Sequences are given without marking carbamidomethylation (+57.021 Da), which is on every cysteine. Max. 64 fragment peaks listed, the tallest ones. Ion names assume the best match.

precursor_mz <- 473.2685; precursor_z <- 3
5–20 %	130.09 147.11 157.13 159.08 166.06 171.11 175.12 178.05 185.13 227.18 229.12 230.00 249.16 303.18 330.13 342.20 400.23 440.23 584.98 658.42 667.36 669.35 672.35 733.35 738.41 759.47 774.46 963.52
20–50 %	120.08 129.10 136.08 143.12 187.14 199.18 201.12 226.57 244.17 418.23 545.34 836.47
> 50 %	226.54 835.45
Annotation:
- y1 +R, 175.12
- y2 +Q, 303.18
- y3 +H, 440.23
- y5 +NI, 667.36
- y6 +A, 738.41
- y7 +P, 835.45
- y7++, 418.23
- y8 +Q, 963.52
- b2 +IL, 227.18
- b3 +D, 342.20
- a2, 199.18
Best match: ILDIQPANIHQR
Probability: 99%
Also possible: n/a
Modified residues: none | Molecular formula: C62H104N20O18 | Theoretical neutral mass: 1416.7837 Da | Error: -0.1 ppm | Intensity explained: 30% | Bond coverage: 9 of 11 | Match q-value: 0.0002 | From protein: Fructose-1,6-bisphosphatase (FOMPIDRAFT_1024556, S8E531) | Residues whose order the peaks leave open: N8-I9

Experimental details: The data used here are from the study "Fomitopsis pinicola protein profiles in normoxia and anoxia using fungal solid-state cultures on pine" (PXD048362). The biological source of the sample is Fomitopsis pinicola. The digesting enzyme was trypsin. What were the spectra measured on? Orbitrap Exploris 480.